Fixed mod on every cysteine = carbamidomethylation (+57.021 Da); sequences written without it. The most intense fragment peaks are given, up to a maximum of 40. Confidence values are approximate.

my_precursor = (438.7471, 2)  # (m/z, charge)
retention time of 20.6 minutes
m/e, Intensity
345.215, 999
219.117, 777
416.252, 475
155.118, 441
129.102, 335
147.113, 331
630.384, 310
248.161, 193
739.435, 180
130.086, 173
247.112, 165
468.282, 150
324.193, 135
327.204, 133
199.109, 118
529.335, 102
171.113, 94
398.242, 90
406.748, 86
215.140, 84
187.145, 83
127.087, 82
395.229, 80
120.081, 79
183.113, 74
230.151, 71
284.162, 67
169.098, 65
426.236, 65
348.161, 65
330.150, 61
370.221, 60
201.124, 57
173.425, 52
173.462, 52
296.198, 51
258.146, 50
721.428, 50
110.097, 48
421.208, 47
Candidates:
1) M[Oxidation]VTIAPTK (99%)
Modified residues: oxidation on M1
Error: +1.1 ppm
Matched intensity: 78%
Bond coverage: 6 of 7
Protein: YARHG domain-containing protein (HMPREF0397_1238, D5RDF3)
Organism: Fusobacterium nucleatum
Labelled peaks:
147.11: y1 +K
248.16: y2 +T
345.22: y3 +P
416.25: y4 +A
529.34: y5 +I
630.38: y6 +T
247.11: b2 +M[Oxidation]V
348.16: b3 +T
129.10: y1-H2O
130.09: y1-NH3
230.15: y2-H2O
327.20: y3-H2O
398.24: y4-H2O
183.11: b2-CH4SO
284.16: b3-CH4SO
330.15: b3-H2O
468.28: b5-CH4SO
219.12: a2
406.75: p-CH4SO 2+
169.10: int(AP)
171.11: int(PT-CO)
187.15: int(TI-CO)
199.11: int(PT)
201.12: int(VT)
215.14: int(TI)

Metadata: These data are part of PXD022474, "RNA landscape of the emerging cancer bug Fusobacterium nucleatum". The sample originates from Fusobacterium nucleatum subsp. nucleatum ATCC 23726. The study maps the RNA landscape of Fusobacterium nucleatum and tests the regulatory sRNA FoxI by proteomics. Total protein or outer membrane fractions were analysed from bacteria carrying an empty vector, a FoxI overexpression plasmid, or a plasmid expressing the mutant FoxI-3C, with a gel region of interest analysed. Recorded for this sample: strain: ATCC 23726. Proteolysis was carried out with trypsin. The fragmentation method was HCD, and the measurements were made on Orbitrap Fusion.